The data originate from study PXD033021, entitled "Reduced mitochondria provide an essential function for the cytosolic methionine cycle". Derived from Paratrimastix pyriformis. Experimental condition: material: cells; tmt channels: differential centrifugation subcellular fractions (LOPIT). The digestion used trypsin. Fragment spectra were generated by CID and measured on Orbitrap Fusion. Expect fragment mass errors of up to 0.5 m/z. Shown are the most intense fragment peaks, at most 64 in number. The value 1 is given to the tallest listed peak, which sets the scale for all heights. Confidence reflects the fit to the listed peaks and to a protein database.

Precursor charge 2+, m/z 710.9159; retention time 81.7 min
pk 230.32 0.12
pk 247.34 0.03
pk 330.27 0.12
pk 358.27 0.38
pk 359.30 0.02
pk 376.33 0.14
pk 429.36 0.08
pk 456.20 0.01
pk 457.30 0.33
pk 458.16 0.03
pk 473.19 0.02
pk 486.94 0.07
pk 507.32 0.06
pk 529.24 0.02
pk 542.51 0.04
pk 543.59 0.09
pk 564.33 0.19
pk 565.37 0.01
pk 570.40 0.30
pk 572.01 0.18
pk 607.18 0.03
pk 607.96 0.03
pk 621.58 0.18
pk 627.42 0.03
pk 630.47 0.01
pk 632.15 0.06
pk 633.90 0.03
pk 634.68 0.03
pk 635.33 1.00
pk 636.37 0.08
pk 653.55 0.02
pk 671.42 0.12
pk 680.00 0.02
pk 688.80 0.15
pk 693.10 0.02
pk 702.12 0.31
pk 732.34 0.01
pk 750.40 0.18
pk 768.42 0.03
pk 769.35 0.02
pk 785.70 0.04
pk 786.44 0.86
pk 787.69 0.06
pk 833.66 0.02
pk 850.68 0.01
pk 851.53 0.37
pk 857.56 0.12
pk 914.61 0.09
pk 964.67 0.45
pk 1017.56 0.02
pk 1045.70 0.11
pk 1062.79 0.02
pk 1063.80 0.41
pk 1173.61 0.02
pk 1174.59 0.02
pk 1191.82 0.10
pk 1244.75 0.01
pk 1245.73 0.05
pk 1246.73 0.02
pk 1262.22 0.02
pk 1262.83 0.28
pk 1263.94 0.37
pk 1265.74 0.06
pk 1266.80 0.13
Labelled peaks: 376.33 y1 +K(+229.16) | 507.32 y2 +M | 564.33 y3 +G | 635.33 y4 +A | 750.40 y5 +D | 851.53 y6 +T | 964.67 y7 +L | 1063.80 y8 +V | 358.27 b1 +(+229.16)-Q | 457.30 b2 +V | 570.40 b3 +L | 671.42 b4 +T | 786.44 b5 +D | 857.56 b6 +A | 914.61 b7 +G | 768.42 b5-H2O | 330.27 a1 | 429.36 a2 | 542.51 a3 | 1045.70 b8 or y8-H2O | 702.12 precursor-H2O++ | 458.16 b2 isotope | 565.37 y3 isotope | 636.37 y4 isotope
Putative peptide: (+229.16)-QVLTDAGMK(+229.16)
ID confidence: 0.99
Calculated mass: 1419.8161 Da; Intensity explained: 70%; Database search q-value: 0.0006; From protein: Luminal-binding protein 4 (PAPYR_3039, A0ABQ8UTB7); Location: 450-458; Organism: Paratrimastix pyriformis; Neutral mass: 1419.817 Da; Order taken from the database: none